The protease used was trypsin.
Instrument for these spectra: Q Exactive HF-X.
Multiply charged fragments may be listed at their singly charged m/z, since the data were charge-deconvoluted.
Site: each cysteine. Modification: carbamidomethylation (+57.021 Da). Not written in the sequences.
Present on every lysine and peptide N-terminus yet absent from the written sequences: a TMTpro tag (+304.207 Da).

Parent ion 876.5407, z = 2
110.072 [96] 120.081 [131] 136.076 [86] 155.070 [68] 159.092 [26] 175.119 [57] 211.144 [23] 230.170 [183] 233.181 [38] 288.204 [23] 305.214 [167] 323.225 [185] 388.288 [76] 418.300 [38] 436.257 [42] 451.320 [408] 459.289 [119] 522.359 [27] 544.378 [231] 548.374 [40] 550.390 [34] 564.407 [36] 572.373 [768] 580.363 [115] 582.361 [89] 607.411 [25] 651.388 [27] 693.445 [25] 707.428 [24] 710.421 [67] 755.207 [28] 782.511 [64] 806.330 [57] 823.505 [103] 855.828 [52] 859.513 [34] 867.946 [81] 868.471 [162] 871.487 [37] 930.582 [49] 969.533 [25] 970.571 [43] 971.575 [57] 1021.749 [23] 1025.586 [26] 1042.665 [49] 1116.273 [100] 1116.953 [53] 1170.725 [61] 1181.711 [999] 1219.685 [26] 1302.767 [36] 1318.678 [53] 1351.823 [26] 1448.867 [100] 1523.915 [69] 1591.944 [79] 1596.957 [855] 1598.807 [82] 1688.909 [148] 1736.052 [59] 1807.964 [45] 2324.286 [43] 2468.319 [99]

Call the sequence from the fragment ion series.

Precursor neutral mass is 1751.067 Da (m/z 876.5407, charge state 2+).

Here is the y series, read from the C-terminus and starting from water plus a proton (19.018):
y1 451.320: +432.302 = K(+304.21)
y2 582.361: +131.041 = M
y3 710.421: +128.060 = Q
y4 823.505: +113.084 = L/I
y5 970.571: +147.066 = F
Step from the final y ion to the whole peptide (MH+): 781.50 = a gap, left open

b series (read from the N-terminus; start 1.007, a proton):
b2 459.289: +458.282 = a gap consistent with G + P, after taking off the terminal +304.21
b3 572.373: +113.084 = L/I
b5 782.511: +210.138 = a gap consistent with L/I + P
b7 1042.665: +260.154 = a gap consistent with F + L/I
b8 1170.725: +128.060 = Q
From the final b ion to the whole peptide (MH+ minus water): 563.34 = a gap consistent with K(+304.21) + M

Putting the steps together: [458.282 Da]L[210.138 Da]FLQMK. This is not a full sequence. Mass does not tell L from I, so L stands for either.

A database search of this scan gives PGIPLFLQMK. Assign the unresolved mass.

(tmtpro)-PG accounts for the 458.282 gap (calc. 458.281).
PL accounts for the 210.138 gap (calc. 210.137).
Calculated mass 1751.066 Da; observed 1751.067 Da.

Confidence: firm, 99%
Matched peaks: 120.081 = immonium F | 305.214 = tag ion | 451.320 = y1 | 459.289 = b2 | 544.378 = a3 | 572.373 = b3 | 582.361 = y2 | 710.421 = y3 | 782.511 = b5 | 823.505 = y4 | 970.571 = y5 | 1042.665 = b7 | 1170.725 = b8